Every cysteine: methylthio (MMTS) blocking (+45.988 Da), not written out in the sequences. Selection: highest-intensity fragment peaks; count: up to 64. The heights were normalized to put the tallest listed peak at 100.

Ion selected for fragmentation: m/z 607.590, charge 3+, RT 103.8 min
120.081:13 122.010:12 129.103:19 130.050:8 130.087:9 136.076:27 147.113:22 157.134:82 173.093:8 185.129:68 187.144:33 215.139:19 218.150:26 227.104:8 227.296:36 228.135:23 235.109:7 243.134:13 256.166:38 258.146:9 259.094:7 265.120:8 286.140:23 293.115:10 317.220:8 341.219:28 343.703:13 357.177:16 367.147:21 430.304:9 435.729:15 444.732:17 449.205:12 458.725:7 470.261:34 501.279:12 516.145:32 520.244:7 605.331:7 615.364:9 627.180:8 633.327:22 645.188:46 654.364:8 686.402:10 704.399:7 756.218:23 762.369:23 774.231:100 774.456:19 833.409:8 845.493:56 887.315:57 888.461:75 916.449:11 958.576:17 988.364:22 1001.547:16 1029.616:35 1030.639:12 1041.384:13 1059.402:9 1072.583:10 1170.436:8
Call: LAK[Formyl]EYEATLEECCAK
Confidence: probable
Modified residues: formylation on K3
Molecular formula: C75H121N17O27S4
Calculated monoisotopic mass: 1819.7501 Da
Intensity explained: 66%
Species: Bos taurus
Observed mass: 1819.748 Da
Order not shown by the fragments: L1-A2
Matched peaks: y(1)-H2O at 129.10, y(1)-NH3 at 130.09, immonium Y at 136.08, y(1) at 147.11, a(2) at 157.13, int. AT at 173.09, b(2) at 185.13, int. TL-CO at 187.14, int. TL at 215.14, y(2) at 218.15, int. AK[Formyl] at 228.14, int. LE at 243.13, int. K[Formyl]E-CO at 258.15, int. EE at 259.09, int. EY-CO at 265.12, int. K[Formyl]E at 286.14, int. EY at 293.12, b(3) at 341.22, int. AK[Formyl]E at 357.18, y(3) at 367.15, int. K[Formyl]EY at 449.21, b(8)-H2O^2 at 458.73, b(4) at 470.26, y(4) at 516.15, int. AK[Formyl]EY at 520.24, a(5) at 605.33, y(5)-H2O at 627.18, b(5) at 633.33, y(5) at 645.19, y(6)-H2O at 756.22, b(6) at 762.37, y(6) at 774.23, b(7) at 833.41, y(7) at 887.32, b(8)-H2O at 916.45, y(8) at 988.36, y(9)-H2O at 1041.38, y(9) at 1059.40, y(10)-H2O at 1170.44

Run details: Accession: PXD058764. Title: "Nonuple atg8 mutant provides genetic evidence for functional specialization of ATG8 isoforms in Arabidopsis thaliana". Material from Arabidopsis thaliana was analysed. Sample details: strain: Col-0; material: seedlings, 7-day-old; extract: streptavidin pull-down of biotinylated proteins, on-bead trypsin digest. Protein cleavage by trypsin. The instrument in this experiment was Orbitrap Exploris 480; ions were fragmented by HCD.